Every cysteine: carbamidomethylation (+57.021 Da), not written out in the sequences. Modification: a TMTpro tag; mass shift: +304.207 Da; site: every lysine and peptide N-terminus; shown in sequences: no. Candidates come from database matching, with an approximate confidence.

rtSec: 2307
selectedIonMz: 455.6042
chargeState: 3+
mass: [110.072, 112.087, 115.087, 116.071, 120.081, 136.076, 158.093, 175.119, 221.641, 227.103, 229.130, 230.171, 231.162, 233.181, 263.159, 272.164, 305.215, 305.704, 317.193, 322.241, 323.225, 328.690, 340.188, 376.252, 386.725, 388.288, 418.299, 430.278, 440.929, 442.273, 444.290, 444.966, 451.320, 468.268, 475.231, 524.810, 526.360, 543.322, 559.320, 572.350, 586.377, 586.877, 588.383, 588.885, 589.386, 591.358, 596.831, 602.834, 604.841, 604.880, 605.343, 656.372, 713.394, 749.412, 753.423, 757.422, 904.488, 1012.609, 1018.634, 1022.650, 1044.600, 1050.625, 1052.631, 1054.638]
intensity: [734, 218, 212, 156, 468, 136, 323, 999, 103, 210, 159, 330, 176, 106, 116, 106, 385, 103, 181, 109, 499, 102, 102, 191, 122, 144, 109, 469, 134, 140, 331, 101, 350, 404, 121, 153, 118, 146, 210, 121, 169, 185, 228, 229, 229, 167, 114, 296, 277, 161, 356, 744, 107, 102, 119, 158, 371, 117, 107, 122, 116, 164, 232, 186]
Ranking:
- RFTPEIAAR (confidence 0.99)
Mass error: +0.8 ppm; Matched intensity: 40%; Protein: Hemagglutinin (HA, A0A8E4D5S8); Position in protein: 227-235; Measured neutral mass: 1363.791 Da; Residues whose order the peaks leave open: none
Fragment assignments: 175.119 y1+ | 656.372 y6+ | 430.278 y4+ | 120.081 immonium F | 468.268 b5++ | 305.215 cleaved tag | 904.488 y8+ | 158.093 y1-NH3+ | 112.087 immonium R-NH3 | 559.320 y5+ | 317.193 y3+ | 231.162 b1++ | 591.358 b2-NH3+ | 229.130 y2-NH3+ | 757.422 y7+ | 524.810 b6++ | 340.188 internal-PEI | 328.690 y6++

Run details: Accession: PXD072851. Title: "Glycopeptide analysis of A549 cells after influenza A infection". The sample: organism: Homo sapiens; influenza A virus; strain: A549; material: cells; fraction: F14. Proteins were proteolysed with trypsin. The experiment used HCD for fragmentation.